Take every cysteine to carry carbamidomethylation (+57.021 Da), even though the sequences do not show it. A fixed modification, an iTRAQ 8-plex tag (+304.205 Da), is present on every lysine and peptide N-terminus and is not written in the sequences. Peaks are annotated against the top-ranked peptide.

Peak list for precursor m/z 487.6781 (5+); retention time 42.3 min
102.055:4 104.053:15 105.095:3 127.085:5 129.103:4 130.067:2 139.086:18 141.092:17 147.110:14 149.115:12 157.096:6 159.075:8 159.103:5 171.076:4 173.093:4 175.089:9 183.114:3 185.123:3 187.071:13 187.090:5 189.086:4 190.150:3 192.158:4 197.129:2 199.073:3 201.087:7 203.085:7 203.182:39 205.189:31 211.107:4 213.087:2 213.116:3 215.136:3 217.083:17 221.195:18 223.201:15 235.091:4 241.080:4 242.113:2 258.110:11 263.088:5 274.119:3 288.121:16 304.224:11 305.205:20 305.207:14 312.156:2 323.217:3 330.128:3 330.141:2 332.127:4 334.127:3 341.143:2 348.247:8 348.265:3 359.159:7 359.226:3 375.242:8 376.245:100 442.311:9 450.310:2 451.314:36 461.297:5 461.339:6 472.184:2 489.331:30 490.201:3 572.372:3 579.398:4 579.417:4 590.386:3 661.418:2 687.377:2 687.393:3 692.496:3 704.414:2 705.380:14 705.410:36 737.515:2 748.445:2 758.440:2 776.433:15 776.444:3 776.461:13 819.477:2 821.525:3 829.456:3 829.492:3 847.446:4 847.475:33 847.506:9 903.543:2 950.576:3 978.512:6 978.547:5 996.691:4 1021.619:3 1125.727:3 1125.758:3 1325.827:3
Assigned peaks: y1 (451.314), y2^2 (442.311), y3 (996.691), y4 (1125.758), y6 (1325.827), b1 (376.245), b2 (489.331), b3 (590.386), b4 (705.410), b5 (776.444), b6 (847.475), b7 (978.512), b3-H2O (572.372), b4-H2O (687.393), b5-H2O (758.440), b6-H2O (829.456), a1 (348.247), a2 (461.339), a5 (748.445), DAA internal (258.110), AAM internal (274.119), AEE internal (330.128), MAE internal (332.127), imm E (102.055), imm M (104.053)
Interpretation: AITDAAMMAEELKK
Confidence: 99%
PTMs: only the fixed ones; Molecular formula: C85[13C]21H184N25[15N]3O31S2; Calculated mass: 2433.3739 Da; Error: -8.1 ppm; Explained intensity: 39%; Order taken from the database: A9-E10

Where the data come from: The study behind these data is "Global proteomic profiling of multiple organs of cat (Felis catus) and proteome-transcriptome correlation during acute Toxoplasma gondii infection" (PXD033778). Taxon: Felis catus. Tissue lysed in urea/thiourea, trypsin digestion, 8-plex iTRAQ labelling, SCX into 20 fractions, nanoLC on C18, TripleTOF 5600 data-dependent acquisition. Sample details: time: 7 days post-infection. The digest was prepared with trypsin. Measured on TripleTOF 5600.